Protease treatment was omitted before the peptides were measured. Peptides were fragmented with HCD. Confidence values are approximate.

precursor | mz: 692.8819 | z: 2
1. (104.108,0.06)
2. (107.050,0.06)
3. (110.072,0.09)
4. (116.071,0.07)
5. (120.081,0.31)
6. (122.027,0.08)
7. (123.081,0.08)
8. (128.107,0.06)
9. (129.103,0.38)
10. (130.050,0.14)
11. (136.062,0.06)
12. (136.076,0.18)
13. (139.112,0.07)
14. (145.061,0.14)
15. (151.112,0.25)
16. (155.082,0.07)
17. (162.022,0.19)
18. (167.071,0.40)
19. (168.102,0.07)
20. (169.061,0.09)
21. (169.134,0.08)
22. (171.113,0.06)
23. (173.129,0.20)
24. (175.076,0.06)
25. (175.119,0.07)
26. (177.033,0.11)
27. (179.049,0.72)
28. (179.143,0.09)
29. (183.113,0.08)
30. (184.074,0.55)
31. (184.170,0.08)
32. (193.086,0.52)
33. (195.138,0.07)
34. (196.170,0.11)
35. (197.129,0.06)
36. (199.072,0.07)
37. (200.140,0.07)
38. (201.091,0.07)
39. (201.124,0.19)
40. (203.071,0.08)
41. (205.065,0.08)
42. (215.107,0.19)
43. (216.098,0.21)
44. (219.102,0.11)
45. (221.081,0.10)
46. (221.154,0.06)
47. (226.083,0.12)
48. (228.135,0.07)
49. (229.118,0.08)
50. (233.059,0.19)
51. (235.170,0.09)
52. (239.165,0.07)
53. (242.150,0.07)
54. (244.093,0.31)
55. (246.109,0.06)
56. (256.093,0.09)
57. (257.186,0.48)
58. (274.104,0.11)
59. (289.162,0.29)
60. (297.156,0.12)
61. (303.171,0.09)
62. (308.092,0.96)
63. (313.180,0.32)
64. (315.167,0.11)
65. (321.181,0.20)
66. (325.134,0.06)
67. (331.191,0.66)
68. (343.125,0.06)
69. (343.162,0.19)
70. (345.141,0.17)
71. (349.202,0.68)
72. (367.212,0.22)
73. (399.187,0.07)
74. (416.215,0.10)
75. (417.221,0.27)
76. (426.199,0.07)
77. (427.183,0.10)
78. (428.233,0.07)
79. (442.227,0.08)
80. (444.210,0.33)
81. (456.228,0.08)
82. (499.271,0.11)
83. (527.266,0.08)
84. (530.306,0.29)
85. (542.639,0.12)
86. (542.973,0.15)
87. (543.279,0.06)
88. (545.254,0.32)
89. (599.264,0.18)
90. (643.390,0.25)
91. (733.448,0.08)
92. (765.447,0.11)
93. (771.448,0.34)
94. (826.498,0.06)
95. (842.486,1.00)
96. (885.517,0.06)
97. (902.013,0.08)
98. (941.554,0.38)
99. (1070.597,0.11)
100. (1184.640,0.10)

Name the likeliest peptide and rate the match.
VTNEVAQLIQGGR
ID confidence: almost certain

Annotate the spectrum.
173.129 → a2
175.119 → y1
183.113 → b2-H2O
201.124 → b2
289.162 → y3
297.156 → b3-H2O
315.167 → b3
343.162 → internal-NEV
345.141 → internal-TNE
416.215 → a4
417.221 → y4
426.199 → b4-H2O
427.183 → b4-NH3
444.210 → b4
530.306 → y5
543.279 → b5
643.390 → y6
771.448 → y7
842.486 → y8
941.554 → y9
1070.597 → y10
1184.640 → y11

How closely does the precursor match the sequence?
By calculation the m/z is 692.8808, which means an error of +1.6 ppm.